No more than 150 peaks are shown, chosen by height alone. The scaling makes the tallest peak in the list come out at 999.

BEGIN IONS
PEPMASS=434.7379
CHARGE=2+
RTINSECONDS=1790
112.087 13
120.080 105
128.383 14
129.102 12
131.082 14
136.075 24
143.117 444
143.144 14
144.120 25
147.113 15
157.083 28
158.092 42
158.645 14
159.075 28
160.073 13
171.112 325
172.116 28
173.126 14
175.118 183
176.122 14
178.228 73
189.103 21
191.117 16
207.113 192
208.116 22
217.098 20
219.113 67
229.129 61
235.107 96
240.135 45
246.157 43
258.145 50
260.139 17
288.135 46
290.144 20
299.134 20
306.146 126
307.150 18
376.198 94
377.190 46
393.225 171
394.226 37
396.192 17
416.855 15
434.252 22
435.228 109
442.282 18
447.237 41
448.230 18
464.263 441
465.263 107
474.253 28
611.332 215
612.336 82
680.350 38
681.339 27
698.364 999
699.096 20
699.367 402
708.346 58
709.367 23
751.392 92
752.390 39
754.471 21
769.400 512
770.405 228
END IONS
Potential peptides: {"VASFAFAR": "99%"}
Monoisotopic mass: 867.4603 Da
Backbone bonds with an ion: 7 of 7
Neutral mass: 867.461 Da
Assigned peaks:
R-17 immonium	112.087
F immonium	120.080
AS-28 internal	131.082
a2	143.117
a2 M+1	144.120
y1-17	158.092
AS internal	159.075
b2	171.112
b2 M+1	172.116
y1	175.118
y1 M+1	176.122
FA-28 internal	191.117
SF-28 internal	207.113
SF-28 internal M+1	208.116
SF-18 internal	217.098
FA internal	219.113
y2-17	229.129
SF internal	235.107
b3-18	240.135
y2	246.157
b3	258.145
ASF-18 internal	288.135
ASF internal	306.146
ASF internal M+1	307.150
y3-17	376.198
y3	393.225
y3 M+1	394.226
y4-17	447.237
y4	464.263
y4 M+1	465.263
y5	611.332
y5 M+1	612.336
y6-18	680.350
y6-17	681.339
y6	698.364
y6 M+1	699.367
y7-18	751.392
y7-18 M+1	752.390
y7	769.400
y7 M+1	770.405

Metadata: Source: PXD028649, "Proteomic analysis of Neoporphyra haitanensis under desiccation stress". The material is from Pyropia haitanensis. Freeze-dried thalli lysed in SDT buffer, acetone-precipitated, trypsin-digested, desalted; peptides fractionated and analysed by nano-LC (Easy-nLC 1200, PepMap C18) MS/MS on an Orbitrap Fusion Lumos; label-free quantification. Sample conditions: material: thalli; treatment: desiccation to 5% relative water content. The digest was prepared with trypsin. The measurements used Orbitrap Fusion Lumos as the mass spectrometer and HCD for fragmentation.